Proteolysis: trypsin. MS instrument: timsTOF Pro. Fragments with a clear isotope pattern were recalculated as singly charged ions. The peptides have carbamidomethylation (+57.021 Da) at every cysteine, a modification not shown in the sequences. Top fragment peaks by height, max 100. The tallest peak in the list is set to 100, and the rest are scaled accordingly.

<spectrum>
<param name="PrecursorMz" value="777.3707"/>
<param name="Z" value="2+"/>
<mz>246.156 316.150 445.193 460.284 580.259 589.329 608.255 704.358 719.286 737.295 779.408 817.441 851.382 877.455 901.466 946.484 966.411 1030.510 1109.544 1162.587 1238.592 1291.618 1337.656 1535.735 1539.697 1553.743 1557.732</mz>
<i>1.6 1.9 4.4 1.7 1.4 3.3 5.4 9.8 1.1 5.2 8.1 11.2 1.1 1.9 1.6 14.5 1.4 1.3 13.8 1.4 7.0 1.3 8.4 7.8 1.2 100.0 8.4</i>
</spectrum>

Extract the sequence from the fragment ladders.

Precursor record: m/z 777.3707 | charge 2+ | neutral mass 1552.727 Da.

y series | from C-terminus | start H2O + H+ (19.018):
y2 246.156: +227.138 = a gap that fits A + R, or L/I + N, or Q + V (order open)
y? 460.284: +214.128 = a gap that fits L/I + T (order open)
y? 589.329: +129.045 = E
y? 704.358: +115.029 = D
y? 817.441: +113.083 = L/I
y? 946.484: +129.043 = E
y? 1109.544: +163.060 = Y
y? 1238.592: +129.048 = E
y? 1337.656: +99.064 = V
Difference between MH+ and the last y ion: 216.08 = a gap that fits D + T, or E + S (order open)

Take a proton (1.007) as the start and read the b series from the N-terminus:
b? 316.150: +315.143 = an unread stretch
b? 445.193: +129.043 = E
b? 608.255: +163.062 = Y
b? 737.295: +129.040 = E

Reading, N- to C-terminus: <gap 216.08>VEYELDE<gap 214.128><gap 227.138> (unresolved stretches are given as masses). Read L as L or I.

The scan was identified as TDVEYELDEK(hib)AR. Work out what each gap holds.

216.08 Da is TD, whose residues add up to 216.075.
214.128 Da is K(hib), whose residues add up to 214.132.
227.138 Da is AR, whose residues add up to 227.138.
Its calculated mass is 1552.726 Da, and the precursor gives 1552.727.

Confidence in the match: 0.90
Ions assigned: y2 (246.16); b3 (316.15); b4 (445.19); y3 (460.28); a5 (580.26); y4 (589.33); b5 (608.26); y5 (704.36); b6-H2O (719.29); b6 (737.30); y6 (817.44); y7 (946.48); y8 (1109.54); y9 (1238.59); y10 (1337.66)